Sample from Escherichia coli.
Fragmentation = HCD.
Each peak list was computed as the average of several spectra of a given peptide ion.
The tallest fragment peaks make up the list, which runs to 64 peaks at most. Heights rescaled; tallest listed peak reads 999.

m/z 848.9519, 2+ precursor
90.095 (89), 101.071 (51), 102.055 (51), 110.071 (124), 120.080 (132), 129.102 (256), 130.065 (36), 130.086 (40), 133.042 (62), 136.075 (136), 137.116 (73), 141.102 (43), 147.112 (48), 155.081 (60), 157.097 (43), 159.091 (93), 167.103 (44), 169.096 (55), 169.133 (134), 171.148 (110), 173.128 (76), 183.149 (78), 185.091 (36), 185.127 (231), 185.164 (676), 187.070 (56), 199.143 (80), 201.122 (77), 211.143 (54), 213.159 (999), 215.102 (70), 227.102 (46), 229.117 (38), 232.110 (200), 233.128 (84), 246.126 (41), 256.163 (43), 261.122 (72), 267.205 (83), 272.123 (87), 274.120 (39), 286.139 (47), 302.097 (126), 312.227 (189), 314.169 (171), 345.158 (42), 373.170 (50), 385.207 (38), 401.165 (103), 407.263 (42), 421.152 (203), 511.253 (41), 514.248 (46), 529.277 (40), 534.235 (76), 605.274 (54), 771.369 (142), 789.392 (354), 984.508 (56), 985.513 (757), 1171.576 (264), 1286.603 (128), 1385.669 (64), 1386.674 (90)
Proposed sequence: VLVVDGEPVPYC[+57.0215]LAR[+10.0083]
Confidence: 0.99
Mods: carbamidomethylation on C12 and a heavy SILAC label on R15 | Formula: C70[13C]6H123N15[15N]4O22S | Monoisotopic mass: 1695.8893 Da | Matched intensity: 70% | Backbone bonds with an ion: 9 of 14 | Taxon: Escherichia coli
Assignments:
90.095 89 ?
101.071 51 ?
102.055 51 imm. E
110.071 124 ?
120.080 132 ?
129.102 256 ?
130.065 36 ?
130.086 40 ?
133.042 62 imm. C(cam)
136.075 136 imm. Y
137.116 73 ?
141.102 43 ?
147.112 48 ?
155.081 60 ?
157.097 43 ?
159.091 93 ?
167.103 44 ?
169.096 55 ?
169.133 134 ?
171.148 110 int VV-28
173.128 76 ?
183.149 78 ?
185.091 36 ?
185.127 231 y1
185.164 676 a2
187.070 56 int GE
199.143 80 int VV
201.122 77 ?
211.143 54 ?
213.159 999 b2
215.102 70 int VD
227.102 46 int EP
229.117 38 ?
232.110 200 ?
233.128 84 int PY-28
246.126 41 int C[+57.0215]L-28
256.163 43 y2
261.122 72 int PY
267.205 83 ?
272.123 87 int VDG
274.120 39 int C[+57.0215]L
286.139 47 ?
302.097 126 int DGE
312.227 189 b3
314.169 171 int VVD
345.158 42 int C[+57.0215]LA
373.170 50 ?
385.207 38 ?
401.165 103 int VDGE
407.263 42 ?
421.152 203 int PYC[+57.0215]
511.253 41 ?
514.248 46 ?
529.277 40 y4
534.235 76 int PYC[+57.0215]L
605.274 54 int PYC[+57.0215]LA
771.369 142 ?
789.392 354 y6
984.508 56 ?
985.513 757 y8
1171.576 264 y10
1286.603 128 y11
1385.669 64 y12
1386.674 90 y12 iso1